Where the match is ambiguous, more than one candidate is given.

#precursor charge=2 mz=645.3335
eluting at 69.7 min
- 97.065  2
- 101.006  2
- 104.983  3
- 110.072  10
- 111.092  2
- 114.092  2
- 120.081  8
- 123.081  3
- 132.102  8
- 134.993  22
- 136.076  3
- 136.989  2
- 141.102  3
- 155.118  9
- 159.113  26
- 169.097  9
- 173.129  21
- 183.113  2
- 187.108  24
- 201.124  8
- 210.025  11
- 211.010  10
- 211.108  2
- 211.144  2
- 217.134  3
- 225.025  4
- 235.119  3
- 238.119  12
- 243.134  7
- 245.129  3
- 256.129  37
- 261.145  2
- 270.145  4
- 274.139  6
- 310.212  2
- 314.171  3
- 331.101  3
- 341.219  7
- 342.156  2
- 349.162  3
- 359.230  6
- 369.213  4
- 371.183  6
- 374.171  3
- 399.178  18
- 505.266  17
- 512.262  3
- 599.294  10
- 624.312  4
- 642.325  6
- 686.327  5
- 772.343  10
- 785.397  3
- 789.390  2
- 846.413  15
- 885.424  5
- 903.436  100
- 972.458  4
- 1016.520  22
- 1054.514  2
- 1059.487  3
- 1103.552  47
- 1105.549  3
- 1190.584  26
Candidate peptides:
1. VSSIGGFHPFEL, 99%
Modifications: none; Chemical formula: C61H88N14O17; Error: +5.6 ppm; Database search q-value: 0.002; Neutral mass: 1288.652 Da
What each peak is: immonium H 110.072; y1-H2O 114.092; immonium F 120.081; y1 132.102; a2 159.113; b2-H2O 169.097; internal SI-CO 173.129; internal SI-H2O 183.113; b2 187.108; internal SI 201.124; internal PF-CO 217.134; internal HP 235.119; y2-H2O 243.134; internal PF 245.129; b3-H2O 256.129; y2 261.145; b3 274.139; internal GFH 342.156; b4-H2O 369.213; internal PFE 374.171; internal GGFH 399.178; y4 505.266; y5-H2O 624.312; y5 642.325; b8 785.397; y6 789.390; y7 846.413; y8-H2O 885.424; y8 903.436; y9 1016.520; y10 1103.552; y11 1190.584

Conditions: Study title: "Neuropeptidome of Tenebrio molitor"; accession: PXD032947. Sample species: Tenebrio molitor. These are peptides measured without any protease digest. Instrument | Q Exactive.